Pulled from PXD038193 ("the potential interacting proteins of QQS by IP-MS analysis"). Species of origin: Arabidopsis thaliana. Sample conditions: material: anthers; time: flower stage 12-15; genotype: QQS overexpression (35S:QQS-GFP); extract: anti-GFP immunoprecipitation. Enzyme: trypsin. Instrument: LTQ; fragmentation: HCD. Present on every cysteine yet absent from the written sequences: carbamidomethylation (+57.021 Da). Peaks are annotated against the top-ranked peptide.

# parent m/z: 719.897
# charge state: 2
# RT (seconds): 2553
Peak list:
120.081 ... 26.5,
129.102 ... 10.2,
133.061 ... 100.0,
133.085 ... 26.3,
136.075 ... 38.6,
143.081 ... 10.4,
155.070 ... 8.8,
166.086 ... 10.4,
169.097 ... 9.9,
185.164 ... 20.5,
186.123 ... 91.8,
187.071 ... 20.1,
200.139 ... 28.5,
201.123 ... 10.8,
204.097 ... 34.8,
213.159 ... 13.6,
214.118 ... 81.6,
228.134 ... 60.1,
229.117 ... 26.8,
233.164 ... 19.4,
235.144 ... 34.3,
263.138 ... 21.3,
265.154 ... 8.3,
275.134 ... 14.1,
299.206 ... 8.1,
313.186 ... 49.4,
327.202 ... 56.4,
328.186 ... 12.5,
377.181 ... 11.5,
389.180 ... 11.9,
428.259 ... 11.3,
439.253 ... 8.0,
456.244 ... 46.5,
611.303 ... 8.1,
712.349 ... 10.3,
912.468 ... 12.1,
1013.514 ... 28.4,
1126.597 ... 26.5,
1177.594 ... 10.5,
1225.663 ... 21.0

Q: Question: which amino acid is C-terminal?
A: K = lysine.

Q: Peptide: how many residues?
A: 13 residues long.

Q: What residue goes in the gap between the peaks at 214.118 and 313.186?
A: A difference of 99.068 is observed; it matches valine (V), residue mass 99.068.

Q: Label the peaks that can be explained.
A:
imm F 120.081
y1-H2O 129.102
a2 186.123
b2 214.118
b3 313.186
y5 611.303
y6 712.349
y8 912.468
y9 1013.514
y10 1126.597
y11 1225.663

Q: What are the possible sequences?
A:
#1 NVVITSLTFETSK | 0.90

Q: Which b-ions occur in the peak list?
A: b2 and b3.

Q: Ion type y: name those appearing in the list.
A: y5, y6, y8, y9, y10 and y11.

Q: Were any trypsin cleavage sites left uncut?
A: Missed cleavages: none.